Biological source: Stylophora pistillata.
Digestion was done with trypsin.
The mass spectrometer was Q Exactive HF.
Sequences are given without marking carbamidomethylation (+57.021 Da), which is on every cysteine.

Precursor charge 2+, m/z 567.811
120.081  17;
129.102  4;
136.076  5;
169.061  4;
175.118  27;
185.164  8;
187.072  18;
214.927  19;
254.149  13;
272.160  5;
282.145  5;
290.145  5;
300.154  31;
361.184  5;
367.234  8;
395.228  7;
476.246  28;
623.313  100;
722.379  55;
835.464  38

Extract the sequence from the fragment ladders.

For the precursor at m/z 567.811 in charge state 2+, the neutral mass is 1133.607 Da.

Stepping through the y ions from the C-terminus, beginning from water plus a proton (19.018):
y1 175.118: +156.100 = R
y2 290.145: +115.027 = a gap consistent with D
y4 476.246: +186.101 = a gap, perhaps S + V
y5 623.313: +147.067 = F
y6 722.379: +99.066 = V
y7 835.464: +113.085 = L/I
End of the y ladder to MH+: 299.15 = a gap, perhaps L/I + W

In the b series, reading runs from the N-terminus and begins at a proton (1.007):
b? 187.072: +186.065 = a gap, perhaps W, or A + D, or E + G
b? 300.154: +113.082 = L/I

What the steps support is [186.065]LLVF[186.101][115.027]R; they leave the rest open. Read L as L or I.

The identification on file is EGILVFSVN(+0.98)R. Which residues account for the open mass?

186.065 = EG (calculated 186.064)
186.101 = SV (calculated 186.100)
115.027 = N(+0.98) (calculated 115.027)
Calculated mass 1133.608 Da; observed 1133.607 Da.

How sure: very strong
Peak labels:
  175.118 y1
  290.145 y2
  476.246 y4
  623.313 y5
  722.379 y6
  835.464 y7
  187.072 b2
  300.154 b3
  169.061 b2-H2O
  282.145 b3-H2O
  395.228 b4-H2O
  272.160 a3
  120.081 imm. F